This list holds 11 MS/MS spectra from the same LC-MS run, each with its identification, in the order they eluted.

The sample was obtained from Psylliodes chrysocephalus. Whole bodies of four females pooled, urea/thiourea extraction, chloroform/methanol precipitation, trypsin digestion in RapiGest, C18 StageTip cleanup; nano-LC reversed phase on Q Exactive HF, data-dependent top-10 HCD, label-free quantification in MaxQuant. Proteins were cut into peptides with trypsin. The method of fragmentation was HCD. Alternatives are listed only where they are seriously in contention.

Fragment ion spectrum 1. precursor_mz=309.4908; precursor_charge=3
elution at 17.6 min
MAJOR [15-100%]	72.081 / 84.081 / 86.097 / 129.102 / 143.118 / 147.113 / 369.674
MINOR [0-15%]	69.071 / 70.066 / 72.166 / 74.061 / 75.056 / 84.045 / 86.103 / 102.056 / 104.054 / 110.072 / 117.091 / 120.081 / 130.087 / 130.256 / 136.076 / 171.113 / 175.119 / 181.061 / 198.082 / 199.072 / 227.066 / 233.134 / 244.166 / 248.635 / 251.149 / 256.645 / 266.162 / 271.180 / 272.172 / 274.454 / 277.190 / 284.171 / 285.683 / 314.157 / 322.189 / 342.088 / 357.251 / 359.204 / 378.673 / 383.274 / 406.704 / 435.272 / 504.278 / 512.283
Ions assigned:
74.061 → y1++
84.045 → Imm-E-H2O
84.081 → Imm-K-NH3
86.097 → Imm-L/I
102.056 → Imm-E
110.072 → Imm-H
129.102 → y1-H2O
130.087 → y1-NH3
143.118 → a2
147.113 → y1
171.113 → b2
251.149 → int. LH
256.645 → y4++
266.162 → y2-H2O
284.171 → y2
314.157 → y5++
369.674 → y6-H2O++
512.283 → y4
Call: GIEDDLHK (prob. 95%)

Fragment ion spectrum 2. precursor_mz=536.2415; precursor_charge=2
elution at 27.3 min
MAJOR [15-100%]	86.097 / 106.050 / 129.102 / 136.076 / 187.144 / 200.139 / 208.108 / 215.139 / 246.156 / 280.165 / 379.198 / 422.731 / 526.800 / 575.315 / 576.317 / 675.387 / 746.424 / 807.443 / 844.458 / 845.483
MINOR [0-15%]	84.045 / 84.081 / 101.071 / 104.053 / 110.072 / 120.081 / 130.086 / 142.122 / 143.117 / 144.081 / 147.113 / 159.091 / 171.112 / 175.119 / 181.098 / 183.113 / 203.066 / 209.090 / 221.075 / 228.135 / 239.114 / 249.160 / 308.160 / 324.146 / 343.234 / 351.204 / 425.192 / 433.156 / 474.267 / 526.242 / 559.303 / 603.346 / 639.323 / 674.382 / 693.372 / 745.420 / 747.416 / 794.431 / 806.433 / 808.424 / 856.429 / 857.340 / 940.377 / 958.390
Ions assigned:
86.097 → Imm-L/I
106.050 → y1
110.072 → Imm-H
159.091 → Imm-W
187.144 → a2
203.066 → y2-H2O
215.139 → b2
221.075 → y2
425.192 → int. TWH
433.156 → y4
526.242 → int. TWHT
639.323 → b5
857.340 → y7
940.377 → y8-H2O
958.390 → y8
Call: ITWHTPDDS (prob. 99%)

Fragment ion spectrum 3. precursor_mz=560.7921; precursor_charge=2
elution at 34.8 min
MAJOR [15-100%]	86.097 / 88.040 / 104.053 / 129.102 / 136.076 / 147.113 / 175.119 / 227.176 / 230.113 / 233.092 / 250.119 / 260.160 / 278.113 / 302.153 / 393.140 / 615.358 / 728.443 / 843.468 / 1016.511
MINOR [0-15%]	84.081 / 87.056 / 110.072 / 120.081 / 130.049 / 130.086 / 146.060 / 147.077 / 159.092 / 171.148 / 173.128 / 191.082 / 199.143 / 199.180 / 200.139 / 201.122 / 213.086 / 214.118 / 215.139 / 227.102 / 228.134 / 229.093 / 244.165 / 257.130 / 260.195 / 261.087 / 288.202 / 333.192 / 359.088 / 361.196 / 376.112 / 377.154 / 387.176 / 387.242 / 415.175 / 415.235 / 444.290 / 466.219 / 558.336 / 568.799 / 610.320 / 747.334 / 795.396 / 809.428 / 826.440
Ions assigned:
86.097 → Imm-L/I
87.056 → a1
88.040 → Imm-D
136.076 → Imm-Y
175.119 → y1
229.093 → int. GNG
250.119 → a2
261.087 → b2-NH3
278.113 → b2
288.202 → y2
376.112 → b3-NH3
393.140 → b3
444.290 → y4
558.336 → y5
615.358 → y6
728.443 → y7
826.440 → y8-NH3
843.468 → y8
Call: NYDLGNGVLR (prob. 99%)

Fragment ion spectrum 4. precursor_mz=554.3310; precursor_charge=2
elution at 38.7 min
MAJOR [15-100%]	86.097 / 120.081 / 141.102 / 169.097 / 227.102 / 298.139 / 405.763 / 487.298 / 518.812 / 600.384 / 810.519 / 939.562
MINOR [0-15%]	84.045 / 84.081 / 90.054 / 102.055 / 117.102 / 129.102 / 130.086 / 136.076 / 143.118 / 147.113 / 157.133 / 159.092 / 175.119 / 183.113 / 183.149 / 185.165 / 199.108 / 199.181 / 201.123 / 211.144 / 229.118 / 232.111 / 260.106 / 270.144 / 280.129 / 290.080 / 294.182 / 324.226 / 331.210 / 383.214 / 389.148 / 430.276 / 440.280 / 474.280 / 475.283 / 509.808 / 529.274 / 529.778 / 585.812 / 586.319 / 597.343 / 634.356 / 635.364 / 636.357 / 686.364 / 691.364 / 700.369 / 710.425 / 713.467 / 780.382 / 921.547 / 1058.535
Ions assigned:
84.045 → Imm-E-H2O
86.097 → Imm-L/I
102.055 → Imm-E
141.102 → a2
169.097 → b2
175.119 → y1
183.149 → int. PI-CO
199.108 → int. PE-CO
211.144 → int. PI
227.102 → int. PE
270.144 → a3
280.129 → b3-H2O
298.139 → b3
324.226 → int. PIL
331.210 → y3
405.763 → y8++
430.276 → y4
487.298 → y5
509.808 → y10-H2O++
518.812 → y10++
600.384 → y6
713.467 → y7
810.519 → y8
921.547 → y9-H2O
939.562 → y9
Call: APEPILGVGVR (prob. 99%)

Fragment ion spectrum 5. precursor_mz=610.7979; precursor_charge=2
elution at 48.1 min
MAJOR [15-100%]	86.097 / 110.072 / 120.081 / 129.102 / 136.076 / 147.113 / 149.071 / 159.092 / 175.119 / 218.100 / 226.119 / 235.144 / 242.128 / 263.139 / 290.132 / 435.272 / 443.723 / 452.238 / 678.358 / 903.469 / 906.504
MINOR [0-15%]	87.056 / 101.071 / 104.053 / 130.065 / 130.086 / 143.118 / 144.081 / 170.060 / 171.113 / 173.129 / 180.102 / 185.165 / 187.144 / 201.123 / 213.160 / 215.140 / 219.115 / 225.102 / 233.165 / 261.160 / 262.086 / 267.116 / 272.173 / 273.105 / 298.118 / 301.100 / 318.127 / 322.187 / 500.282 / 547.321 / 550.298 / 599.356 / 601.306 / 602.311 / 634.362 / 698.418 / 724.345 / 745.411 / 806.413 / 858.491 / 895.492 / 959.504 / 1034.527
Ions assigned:
86.097 → Imm-L/I
101.071 → Imm-Q
104.053 → Imm-M
120.081 → Imm-F
159.092 → Imm-W
175.119 → y1
226.119 → int. PQ
233.165 → int. IF-CO
261.160 → int. IF
290.132 → a2
318.127 → b2
322.187 → y2
435.272 → y3
443.723 → y7-NH3++
452.238 → y7++
550.298 → y4
678.358 → y5
806.413 → y6
903.469 → y7
Call: WMPQQDIFR (prob. 99%)

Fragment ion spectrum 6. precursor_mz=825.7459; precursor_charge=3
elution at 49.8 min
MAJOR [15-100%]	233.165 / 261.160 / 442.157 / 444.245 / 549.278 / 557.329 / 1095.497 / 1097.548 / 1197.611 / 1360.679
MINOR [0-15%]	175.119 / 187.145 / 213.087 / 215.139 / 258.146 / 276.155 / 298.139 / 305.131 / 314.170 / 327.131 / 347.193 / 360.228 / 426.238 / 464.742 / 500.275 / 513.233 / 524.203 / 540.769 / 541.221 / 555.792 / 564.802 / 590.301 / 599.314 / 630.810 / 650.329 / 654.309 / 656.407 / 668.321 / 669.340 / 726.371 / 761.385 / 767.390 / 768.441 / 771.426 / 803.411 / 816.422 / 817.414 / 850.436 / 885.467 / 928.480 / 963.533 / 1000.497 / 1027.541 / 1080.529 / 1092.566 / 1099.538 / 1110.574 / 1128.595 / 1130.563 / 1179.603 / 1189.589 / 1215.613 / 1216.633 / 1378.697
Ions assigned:
213.087 → int. PD
233.165 → a2
258.146 → y2-H2O
261.160 → b2
276.155 → y2
298.139 → int. PAE
327.131 → int. PDN
347.193 → y3
360.228 → b3
426.238 → y4-H2O
442.157 → int. PDND
444.245 → y4
464.742 → b8++
540.769 → y10-NH3++
549.278 → y10++
555.792 → b10-H2O++
557.329 → y5
564.802 → b10++
599.314 → b11-H2O++
630.810 → y11++
654.309 → int. PDNDVI
768.441 → b7
771.426 → y7
885.467 → y8
928.480 → b8
1000.497 → y9
1027.541 → b9
1080.529 → y10-NH3
1097.548 → y10
1110.574 → b10-H2O
1128.595 → b10
1197.611 → b11-H2O
1215.613 → b11
1360.679 → b12-H2O
Call: IFVTVAHC[Carbamidomethyl]VTSYPDNDVIPAEK (prob. 99%)

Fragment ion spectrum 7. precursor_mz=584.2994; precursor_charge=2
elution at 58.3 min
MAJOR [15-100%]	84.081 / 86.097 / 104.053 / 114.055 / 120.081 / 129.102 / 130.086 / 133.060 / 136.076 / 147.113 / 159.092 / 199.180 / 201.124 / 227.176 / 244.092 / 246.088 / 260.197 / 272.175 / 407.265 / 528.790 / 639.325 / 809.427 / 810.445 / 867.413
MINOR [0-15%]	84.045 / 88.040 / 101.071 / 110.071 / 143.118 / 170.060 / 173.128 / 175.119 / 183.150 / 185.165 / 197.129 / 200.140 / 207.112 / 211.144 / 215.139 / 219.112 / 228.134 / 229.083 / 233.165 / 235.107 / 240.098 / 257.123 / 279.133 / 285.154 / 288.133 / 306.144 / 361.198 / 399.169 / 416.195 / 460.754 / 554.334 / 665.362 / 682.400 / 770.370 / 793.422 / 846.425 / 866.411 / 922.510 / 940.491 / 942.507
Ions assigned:
86.097 → Imm-L/I
104.053 → Imm-M
120.081 → Imm-F
136.076 → Imm-Y
175.119 → y1
246.088 → b2
285.154 → int. NLG
399.169 → b4-NH3
416.195 → b4
639.325 → y5
809.427 → y7
922.510 → y8
Call: MNLGIPFYGR (prob. 90%)

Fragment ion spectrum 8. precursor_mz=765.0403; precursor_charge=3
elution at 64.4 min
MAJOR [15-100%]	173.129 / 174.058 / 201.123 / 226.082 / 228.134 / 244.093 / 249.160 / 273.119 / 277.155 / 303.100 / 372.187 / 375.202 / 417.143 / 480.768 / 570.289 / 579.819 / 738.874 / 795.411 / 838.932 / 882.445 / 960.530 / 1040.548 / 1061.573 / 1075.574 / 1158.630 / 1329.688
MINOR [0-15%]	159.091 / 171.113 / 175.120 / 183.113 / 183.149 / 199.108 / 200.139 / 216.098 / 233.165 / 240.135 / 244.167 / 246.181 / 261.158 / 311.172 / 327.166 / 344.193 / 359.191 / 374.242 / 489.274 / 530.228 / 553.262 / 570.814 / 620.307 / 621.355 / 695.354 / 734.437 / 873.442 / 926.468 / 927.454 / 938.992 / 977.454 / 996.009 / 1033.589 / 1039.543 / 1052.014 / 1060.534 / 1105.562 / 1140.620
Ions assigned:
174.058 → b1
246.181 → y2
303.100 → b2
374.242 → y3
417.143 → b3
489.274 → y4
530.228 → b4
620.307 → y5
695.354 → y12++
738.874 → y13++
795.411 → y14++
838.932 → y15++
873.442 → y16-H2O++
882.445 → y16++
938.992 → y17++
977.454 → y8
996.009 → y18++
1052.014 → y19-NH3++
1060.534 → y19++
1105.562 → y9
Call: [Acetyl]-MENISSLSGVQKDELMDQVK (prob. 99%)
Likely interfering peptide: VTGNPTPEIFWLR (2+), giving y1 175.120, b2 201.123, b4 372.187, b6 570.289, y4 621.355, y5 734.437, y7 960.530, y8 1061.573, y9 1158.630, y11 1329.688

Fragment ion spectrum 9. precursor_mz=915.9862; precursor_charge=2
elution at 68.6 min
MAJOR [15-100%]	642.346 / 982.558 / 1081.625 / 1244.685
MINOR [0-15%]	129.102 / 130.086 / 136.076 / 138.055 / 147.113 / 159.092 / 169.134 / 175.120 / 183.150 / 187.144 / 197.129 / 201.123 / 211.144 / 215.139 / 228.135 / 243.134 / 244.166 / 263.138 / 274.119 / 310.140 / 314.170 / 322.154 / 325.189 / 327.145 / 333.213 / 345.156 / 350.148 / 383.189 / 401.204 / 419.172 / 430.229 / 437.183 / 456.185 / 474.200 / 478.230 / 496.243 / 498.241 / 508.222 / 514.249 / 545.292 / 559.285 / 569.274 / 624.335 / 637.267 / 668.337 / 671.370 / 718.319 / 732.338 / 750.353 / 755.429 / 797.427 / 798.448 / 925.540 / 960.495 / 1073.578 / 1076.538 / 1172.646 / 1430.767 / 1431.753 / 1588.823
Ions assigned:
129.102 → y1-H2O
130.086 → y1-NH3
136.076 → Imm-Y
147.113 → y1
159.092 → Imm-W
183.150 → int. IP-CO
211.144 → int. IP
215.139 → a2
228.135 → int. GGI
243.134 → b2
263.138 → int. YV
274.119 → int. SW
310.140 → int. PPD
314.170 → b3
322.154 → int. WY-CO
327.145 → int. ASW-H2O
333.213 → y3
345.156 → int. ASW
350.148 → int. WY
383.189 → b4-H2O
401.204 → b4
419.172 → int. SWY-H2O
430.229 → y4-H2O
437.183 → int. SWY
474.200 → int. EASW
496.243 → int. PPDSV
508.222 → int. ASWY
545.292 → y5
569.274 → b5-H2O
624.335 → y6-H2O
642.346 → y6
732.338 → b6-H2O
750.353 → b6
755.429 → y7
925.540 → y9
982.558 → y10
1076.538 → b10
1081.625 → y11
1244.685 → y12
1430.767 → y13
1588.823 → y15
Call: IEASWYVGGIIPPDSVK (prob. 99%)

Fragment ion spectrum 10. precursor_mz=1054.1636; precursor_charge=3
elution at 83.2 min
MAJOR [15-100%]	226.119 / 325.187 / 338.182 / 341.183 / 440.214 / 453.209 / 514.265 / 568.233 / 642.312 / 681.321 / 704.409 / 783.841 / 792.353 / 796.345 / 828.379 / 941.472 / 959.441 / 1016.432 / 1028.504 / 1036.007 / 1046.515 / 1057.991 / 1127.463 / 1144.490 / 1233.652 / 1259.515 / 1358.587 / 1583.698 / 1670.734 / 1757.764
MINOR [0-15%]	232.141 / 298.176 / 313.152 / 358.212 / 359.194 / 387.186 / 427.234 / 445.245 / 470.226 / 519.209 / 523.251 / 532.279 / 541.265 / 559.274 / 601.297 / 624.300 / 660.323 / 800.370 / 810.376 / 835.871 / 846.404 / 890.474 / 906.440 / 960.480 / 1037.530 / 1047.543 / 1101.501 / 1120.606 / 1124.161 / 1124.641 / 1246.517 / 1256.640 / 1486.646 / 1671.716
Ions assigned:
226.119 → int. PQ
298.176 → int. LSP
313.152 → int. SPQ
325.187 → int. PQV
338.182 → y2
358.212 → int. PIF
359.194 → a4
387.186 → b4
440.214 → int. PQVD
445.245 → int. SPIF
453.209 → y3
470.226 → b5-H2O
532.279 → int. PIFSS
541.265 → b6-H2O
559.274 → b6
568.233 → y4
642.312 → b7-H2O
660.323 → b7
681.321 → y5
783.841 → y13-NH3++
792.353 → y13++
796.345 → y6
828.379 → b8-H2O
835.871 → y14++
846.404 → b8
941.472 → b9-H2O
1016.432 → y8
1028.504 → b10-H2O
1046.515 → b10
1057.991 → y18++
1101.501 → y19++
1127.463 → y9-NH3
1144.490 → y9
1256.640 → b12
1259.515 → y10
1358.587 → y11
1486.646 → y12
1583.698 → y13
1670.734 → y14
1757.764 → y15
Call: ETGVTATWLSPIFSSPQVDQGYDIDDYR (prob. 99%)

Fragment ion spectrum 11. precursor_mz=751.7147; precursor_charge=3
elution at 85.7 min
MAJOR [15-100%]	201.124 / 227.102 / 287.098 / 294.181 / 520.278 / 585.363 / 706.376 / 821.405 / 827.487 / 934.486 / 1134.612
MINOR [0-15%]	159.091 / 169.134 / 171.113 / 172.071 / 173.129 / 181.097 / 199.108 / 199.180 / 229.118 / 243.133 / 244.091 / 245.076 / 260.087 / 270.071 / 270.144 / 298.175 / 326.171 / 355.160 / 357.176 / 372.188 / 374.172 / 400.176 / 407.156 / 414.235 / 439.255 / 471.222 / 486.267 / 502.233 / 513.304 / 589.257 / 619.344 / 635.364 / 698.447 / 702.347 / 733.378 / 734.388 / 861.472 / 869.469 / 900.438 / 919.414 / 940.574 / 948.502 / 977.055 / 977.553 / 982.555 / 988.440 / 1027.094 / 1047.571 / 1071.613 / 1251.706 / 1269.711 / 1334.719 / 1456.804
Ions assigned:
172.071 → b2
173.129 → int. IS-CO
199.108 → int. PE-CO
201.124 → int. IS
227.102 → int. PE
229.118 → int. DI
260.087 → int. SGD
270.071 → b3-NH3
287.098 → b3
294.181 → y2
326.171 → int. VPE
374.172 → int. PEF
407.156 → int. SGDF
520.278 → y4
619.344 → y5
706.376 → y6
821.405 → y7
919.414 → b9
934.486 → y8
988.440 → b10-H2O
1047.571 → y9
1134.612 → y10
1334.719 → y12
Call: GNDISGDFISLSLIDSVPEFK (prob. 99%)
Likely interfering peptide: LGGSVVLDQLPTMLEIPEVIK (3+), giving b2 171.113, b5 414.235, b6 513.304, y5 585.363, y6 698.447, y7 827.487, b9 869.469, y8 940.574, b10 982.555, y9 1071.613, y11 1269.711